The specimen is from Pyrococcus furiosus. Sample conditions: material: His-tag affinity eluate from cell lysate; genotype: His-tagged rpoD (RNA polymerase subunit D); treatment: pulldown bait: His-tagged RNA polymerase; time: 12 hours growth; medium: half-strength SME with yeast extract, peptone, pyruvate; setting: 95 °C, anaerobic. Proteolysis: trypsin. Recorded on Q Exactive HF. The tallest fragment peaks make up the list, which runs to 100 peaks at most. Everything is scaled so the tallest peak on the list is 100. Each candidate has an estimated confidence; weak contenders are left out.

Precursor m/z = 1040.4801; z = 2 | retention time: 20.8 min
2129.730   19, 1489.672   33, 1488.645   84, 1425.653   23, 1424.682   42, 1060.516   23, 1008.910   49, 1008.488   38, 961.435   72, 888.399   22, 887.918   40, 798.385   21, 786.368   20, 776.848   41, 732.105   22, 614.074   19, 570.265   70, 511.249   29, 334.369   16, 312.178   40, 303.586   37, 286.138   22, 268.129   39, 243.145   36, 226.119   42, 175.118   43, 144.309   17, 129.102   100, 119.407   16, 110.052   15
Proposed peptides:
1. KNPSTPM[Oxidation]M[Oxidation]TVYLDEEHR: confident, 99%
Molecular formula: C87H138N24O31S2 | Explained intensity: 44% | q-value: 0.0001 | Protein match: DNA-directed RNA polymerase subunit Rpo1C (rpo1C, Q8U0M5) | Organism: Pyrococcus furiosus
Explained peaks:
| m/z | ion |
|---|---|
| 961.435 | y7 |
| 570.265 | y4 |
| 175.118 | y1 |
| 226.119 | b2-17 |
| 776.848 | y12^2 |
| 312.178 | y2 |
| 268.129 | int. PST-18 |
| 243.145 | b2 |
| 511.249 | b5-17 |
| 1060.516 | y8 |
| 286.138 | int. PST |
| 798.385 | y6 |